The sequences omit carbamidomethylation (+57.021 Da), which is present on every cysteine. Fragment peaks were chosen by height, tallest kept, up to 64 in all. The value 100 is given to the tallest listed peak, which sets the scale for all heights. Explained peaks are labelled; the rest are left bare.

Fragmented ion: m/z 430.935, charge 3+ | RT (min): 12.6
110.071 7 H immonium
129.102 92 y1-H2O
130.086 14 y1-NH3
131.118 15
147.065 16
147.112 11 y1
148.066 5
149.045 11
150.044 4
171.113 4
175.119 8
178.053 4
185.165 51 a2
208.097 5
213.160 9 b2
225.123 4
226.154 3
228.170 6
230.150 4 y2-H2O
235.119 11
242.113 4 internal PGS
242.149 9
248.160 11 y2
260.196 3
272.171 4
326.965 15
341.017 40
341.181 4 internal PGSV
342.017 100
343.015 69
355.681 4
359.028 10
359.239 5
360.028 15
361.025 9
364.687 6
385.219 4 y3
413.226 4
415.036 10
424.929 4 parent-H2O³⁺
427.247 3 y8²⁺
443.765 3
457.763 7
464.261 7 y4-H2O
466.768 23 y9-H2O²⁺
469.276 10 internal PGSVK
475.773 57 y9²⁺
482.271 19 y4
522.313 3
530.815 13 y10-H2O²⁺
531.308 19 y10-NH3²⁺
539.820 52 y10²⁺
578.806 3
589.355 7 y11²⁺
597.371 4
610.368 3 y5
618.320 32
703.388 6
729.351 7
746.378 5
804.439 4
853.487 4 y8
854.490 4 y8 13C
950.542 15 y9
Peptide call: LVKPGSVKPHTK
P(correct): 0.99
Modifications: none
Chemical formula: C59H103N17O15
Explained intensity: 49%
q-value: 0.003
Precursor neutral mass: 1289.783 Da
Order taken from the database: G5-V7

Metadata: Digest: trypsin. Spectra from Orbitrap Astral.